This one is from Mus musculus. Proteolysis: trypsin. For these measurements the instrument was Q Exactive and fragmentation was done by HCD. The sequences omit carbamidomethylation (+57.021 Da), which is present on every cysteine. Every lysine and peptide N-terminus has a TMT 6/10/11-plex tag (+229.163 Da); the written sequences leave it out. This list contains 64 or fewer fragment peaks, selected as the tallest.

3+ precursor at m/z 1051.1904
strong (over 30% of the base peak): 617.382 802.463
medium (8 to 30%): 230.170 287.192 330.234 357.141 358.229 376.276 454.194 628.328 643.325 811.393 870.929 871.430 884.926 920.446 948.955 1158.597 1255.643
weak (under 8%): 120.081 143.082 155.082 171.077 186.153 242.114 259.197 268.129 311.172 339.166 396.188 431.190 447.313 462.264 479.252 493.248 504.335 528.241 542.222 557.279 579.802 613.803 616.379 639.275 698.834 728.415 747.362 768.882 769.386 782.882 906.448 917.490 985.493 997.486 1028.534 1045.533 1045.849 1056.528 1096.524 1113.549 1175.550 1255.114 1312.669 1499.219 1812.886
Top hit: GAP[+15.9949]GDRGEAGP[+15.9949]P[+15.9949]GPAGFAGPP[+15.9949]GADGQP[+15.9949]GAK (confidence 70%)
Neutral mass: 3150.549 Da
Fragment matches: y(4)+ (617.382), y(6)+ (802.463), intact tag (230.170), y(1)+ (376.276), y(11)++ (628.328), b(5)+ (643.325), b(2)+ (358.229), b(16)++ (811.393), a(2)+ (330.234), b(17)++ (884.926), b(19)++ (948.955), b(1)+ (287.192), b(18)++ (920.446), internal-PP[+15.9949]GAD (454.194), y(10)+ (1158.597), y(11)+ (1255.643), internal-AP[+15.9949]GD (357.141), y(7)+ (917.490), y(2)+ (447.313), b(8)++ (493.248), y(3)+ (504.335), internal-P[+15.9949]G (171.077), b(10)+ (1113.549), b(24)++ (1175.550), b(15)++ (782.882), y(12)+ (1312.669), b(8)+ (985.493), internal-QP[+15.9949] (242.114), y(10)++ (579.802), b(13)++ (698.834), internal-GP (155.082), internal-P[+15.9949]GPA (339.166), a(1)+ (259.197), b(11)++ (613.803), b(10)-NH3+ (1096.524), internal-P[+15.9949]G-CO (143.082), b(14)++ (747.362), internal-P[+15.9949]GPAG (396.188), y(5)-NH3+ (728.415), b(9)+ (1056.528), b(10)++ (557.279), internal-P[+15.9949]GP (268.129), internal-P[+15.9949]GADGQ (542.222), a(9)+ (1028.534), y(25)++ (1255.114), b(20)++ (997.486), immonium F (120.081)